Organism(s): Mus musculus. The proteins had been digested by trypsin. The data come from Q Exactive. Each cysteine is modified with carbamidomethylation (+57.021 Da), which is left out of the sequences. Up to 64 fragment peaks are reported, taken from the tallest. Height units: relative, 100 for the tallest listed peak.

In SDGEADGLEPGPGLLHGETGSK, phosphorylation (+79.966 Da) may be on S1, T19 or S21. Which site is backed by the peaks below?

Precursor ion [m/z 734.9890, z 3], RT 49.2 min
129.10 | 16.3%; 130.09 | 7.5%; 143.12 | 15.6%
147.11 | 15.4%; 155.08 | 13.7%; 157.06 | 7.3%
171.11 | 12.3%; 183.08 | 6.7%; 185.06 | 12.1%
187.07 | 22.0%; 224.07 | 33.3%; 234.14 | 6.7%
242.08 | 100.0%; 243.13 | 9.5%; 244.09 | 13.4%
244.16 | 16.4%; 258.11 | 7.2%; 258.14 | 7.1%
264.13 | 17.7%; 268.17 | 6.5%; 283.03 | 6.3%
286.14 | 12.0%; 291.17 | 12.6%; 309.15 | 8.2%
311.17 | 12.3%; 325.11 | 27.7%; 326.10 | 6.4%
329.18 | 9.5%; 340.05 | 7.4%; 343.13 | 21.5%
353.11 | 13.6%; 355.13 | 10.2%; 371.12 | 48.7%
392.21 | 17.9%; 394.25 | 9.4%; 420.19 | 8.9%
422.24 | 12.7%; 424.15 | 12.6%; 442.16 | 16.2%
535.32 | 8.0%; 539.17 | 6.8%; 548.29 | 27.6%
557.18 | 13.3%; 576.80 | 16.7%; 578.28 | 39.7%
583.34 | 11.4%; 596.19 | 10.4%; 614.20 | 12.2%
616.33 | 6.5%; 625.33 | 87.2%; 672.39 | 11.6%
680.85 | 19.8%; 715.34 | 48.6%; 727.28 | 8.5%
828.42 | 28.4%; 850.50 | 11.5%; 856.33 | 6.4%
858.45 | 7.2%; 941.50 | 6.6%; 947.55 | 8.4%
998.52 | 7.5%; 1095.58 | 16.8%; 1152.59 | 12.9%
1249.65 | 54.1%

Ion(s) y13++ at 625.33, y7+ at 715.34 and y13+ at 1249.65: match for S1, no match for T19. The evidence from y13++ at 625.33, y7+ at 715.34 and y13+ at 1249.65 fits S1 and not S21. Localized to S1: S[Phospho]DGEADGLEPGPGLLHGETGSK.

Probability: 99%
Identified fragments:
129.10 → y1-H2O+
130.09 → y1-NH3+
143.12 → internal GL-CO
147.11 → y1+
155.08 → internal PG
171.11 → internal GL
185.06 → b2-H3PO4+
187.07 → internal GE
234.14 → y2+
242.08 → b3-H3PO4+
243.13 → internal LE
244.09 → internal ADG
258.11 → internal GEA
268.17 → internal PGL
283.03 → b2+
286.14 → internal DGL
291.17 → y3+
309.15 → internal PGPG
340.05 → b3+
371.12 → b4-H3PO4+
392.21 → y4+
422.24 → internal PGPGL
442.16 → b5-H3PO4+
535.32 → internal PGPGLL
548.29 → y11++
557.18 → b6-H3PO4+
576.80 → y12++
578.28 → y6+
614.20 → b7-H3PO4+
616.33 → y13-H2O++
625.33 → y13++
680.85 → y14-H2O++
715.34 → y7+
727.28 → b8-H3PO4+
828.42 → y8+
856.33 → b9-H3PO4+
941.50 → y9+
998.52 → y10+
1095.58 → y11+
1152.59 → y12+
1249.65 → y13+